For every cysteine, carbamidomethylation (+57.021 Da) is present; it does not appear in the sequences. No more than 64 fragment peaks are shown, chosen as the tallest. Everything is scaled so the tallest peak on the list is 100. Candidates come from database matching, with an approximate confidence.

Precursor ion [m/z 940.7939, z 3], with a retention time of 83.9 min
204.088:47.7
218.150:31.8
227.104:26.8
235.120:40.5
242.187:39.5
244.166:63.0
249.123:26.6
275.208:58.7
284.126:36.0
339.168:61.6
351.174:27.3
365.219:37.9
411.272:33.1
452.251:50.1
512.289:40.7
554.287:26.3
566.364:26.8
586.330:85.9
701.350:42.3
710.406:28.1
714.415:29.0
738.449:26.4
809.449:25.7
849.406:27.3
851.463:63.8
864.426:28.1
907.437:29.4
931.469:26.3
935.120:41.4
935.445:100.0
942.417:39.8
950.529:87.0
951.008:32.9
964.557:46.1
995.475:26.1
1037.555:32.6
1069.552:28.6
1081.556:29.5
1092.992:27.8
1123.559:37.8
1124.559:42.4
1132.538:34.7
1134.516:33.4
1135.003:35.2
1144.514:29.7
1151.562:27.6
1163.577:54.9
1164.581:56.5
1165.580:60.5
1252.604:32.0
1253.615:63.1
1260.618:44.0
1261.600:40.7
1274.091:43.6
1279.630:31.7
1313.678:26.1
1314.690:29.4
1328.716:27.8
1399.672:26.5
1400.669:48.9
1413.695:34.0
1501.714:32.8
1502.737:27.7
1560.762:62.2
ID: unassigned
Precursor neutral mass: 2819.360 Da

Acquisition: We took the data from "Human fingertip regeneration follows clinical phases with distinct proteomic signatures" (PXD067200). The sample was sourced from Homo sapiens. Sample details: material: wound fluid; clinical group: fingertip amputation wound; treatment: silicone finger cap. The protease here was trypsin. What were the spectra measured on? Q Exactive HF.